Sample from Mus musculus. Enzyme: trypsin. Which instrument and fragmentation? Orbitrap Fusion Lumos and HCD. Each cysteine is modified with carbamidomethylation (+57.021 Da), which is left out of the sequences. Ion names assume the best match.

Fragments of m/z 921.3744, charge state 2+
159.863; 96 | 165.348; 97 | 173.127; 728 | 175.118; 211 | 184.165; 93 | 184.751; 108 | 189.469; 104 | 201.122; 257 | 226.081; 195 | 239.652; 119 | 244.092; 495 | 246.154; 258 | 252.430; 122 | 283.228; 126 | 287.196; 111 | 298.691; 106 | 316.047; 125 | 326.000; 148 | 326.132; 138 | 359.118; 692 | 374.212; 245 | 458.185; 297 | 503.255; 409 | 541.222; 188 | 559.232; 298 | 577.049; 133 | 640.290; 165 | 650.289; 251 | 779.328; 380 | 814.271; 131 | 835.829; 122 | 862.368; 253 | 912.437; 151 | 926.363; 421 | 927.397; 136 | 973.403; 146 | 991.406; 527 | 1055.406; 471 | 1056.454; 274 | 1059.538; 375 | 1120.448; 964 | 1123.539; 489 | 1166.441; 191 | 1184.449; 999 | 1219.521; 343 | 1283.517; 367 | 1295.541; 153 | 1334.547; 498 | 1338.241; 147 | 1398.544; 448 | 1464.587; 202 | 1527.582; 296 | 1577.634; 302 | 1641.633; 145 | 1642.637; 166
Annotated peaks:
y1 +R 175.118
y2 +A 246.154
y3 +Q 374.212
y4 +E 503.255
y5 +M(ox) 650.289
y6 +E 779.328
y7 +M(ox) 926.363
y8 +E 1055.406
y9 +E 1184.449
y10 +V 1283.517
y11 +D 1398.544
y12 +E 1527.582
y13 +N 1641.633
b2 +TV 201.122
b5 +NED 559.232
y7-CH4SO 862.368
y8-CH4SO 991.406
y9-CH4SO 1120.448
y9-H2O 1166.441
y10-CH4SO 1219.521
y11-CH4SO 1334.547
y13-CH4SO 1577.634
b5-H2O 541.222
b6-H2O 640.290
a2 173.127
internal NE-H2O 226.081
internal NE 244.092
internal NED 359.118
internal VNED 458.185
y13 M+1 1642.637
Assignment: TVNEDVEEM(ox)EM(ox)EQAR
Confidence in the match: confident
Modified residues: oxidation on M9 and oxidation on M11; Elemental formula: C71H116N20O33S2; Calculated mass: 1840.7455 Da; Error: -6.1 ppm; Share of listed intensity explained: 74%; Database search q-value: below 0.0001; Species: Mus musculus; Measured neutral mass: 1840.734 Da; Residues whose order the peaks leave open: T1-V2